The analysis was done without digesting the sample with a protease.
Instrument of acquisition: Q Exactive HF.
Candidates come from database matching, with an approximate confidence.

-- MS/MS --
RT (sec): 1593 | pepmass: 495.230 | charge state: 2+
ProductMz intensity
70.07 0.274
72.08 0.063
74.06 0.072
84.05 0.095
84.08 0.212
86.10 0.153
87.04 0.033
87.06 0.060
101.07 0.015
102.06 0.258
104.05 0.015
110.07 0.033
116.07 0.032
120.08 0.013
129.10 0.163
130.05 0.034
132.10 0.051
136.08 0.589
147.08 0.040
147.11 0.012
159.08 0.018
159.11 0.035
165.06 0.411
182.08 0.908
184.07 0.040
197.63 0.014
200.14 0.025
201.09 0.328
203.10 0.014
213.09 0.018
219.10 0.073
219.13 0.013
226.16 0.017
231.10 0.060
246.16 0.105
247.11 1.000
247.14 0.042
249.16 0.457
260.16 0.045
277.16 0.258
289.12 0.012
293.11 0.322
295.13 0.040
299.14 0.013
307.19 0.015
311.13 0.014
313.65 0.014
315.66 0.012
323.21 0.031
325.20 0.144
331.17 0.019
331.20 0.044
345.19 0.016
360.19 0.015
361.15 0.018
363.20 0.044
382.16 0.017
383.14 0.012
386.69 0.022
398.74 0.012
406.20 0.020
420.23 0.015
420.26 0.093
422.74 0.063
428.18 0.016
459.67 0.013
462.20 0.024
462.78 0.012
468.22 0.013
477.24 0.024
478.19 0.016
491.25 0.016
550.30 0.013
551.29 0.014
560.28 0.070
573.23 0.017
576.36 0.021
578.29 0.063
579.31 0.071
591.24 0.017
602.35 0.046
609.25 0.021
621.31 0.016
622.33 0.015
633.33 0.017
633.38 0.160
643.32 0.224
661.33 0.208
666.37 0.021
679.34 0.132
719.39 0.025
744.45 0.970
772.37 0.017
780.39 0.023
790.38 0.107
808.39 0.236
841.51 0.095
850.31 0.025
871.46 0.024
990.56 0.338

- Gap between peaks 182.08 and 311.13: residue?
  Peak-to-peak difference 129.05; matches glutamate (E), residue mass 129.04.

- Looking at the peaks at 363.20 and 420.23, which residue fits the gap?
  For a gap of 57.03, the match is glycine (G), with residue mass 57.02.

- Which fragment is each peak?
  y1+ = 182.08; y2+ = 311.13; b2+ = 200.14; b3+ = 363.20; b4+ = 420.23; b5+ = 477.24; b6+ = 578.29; b7+ = 679.34; b8+ = 808.39; y2-H2O+ = 293.11; y6-H2O+ = 609.25; b3-H2O+ = 345.19; b6-H2O+ = 560.28; b7-H2O+ = 661.33; b7-H2O++ = 331.17; b8-H2O+ = 790.38; a6+ = 550.30; a8+ = 780.39; Imm-T = 74.06; Imm-E-H2O = 84.05; Imm-K-NH3 = 84.08; Imm-E = 102.06; Imm-Y = 136.08

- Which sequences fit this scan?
  1. KAYGGTTEY [0.99]
Looks chimeric with: APRPPPKPM (2+), giving y2+ = 247.11; b3+ = 325.20; y6+ = 666.37; b7+ = 744.45; b8+ = 841.51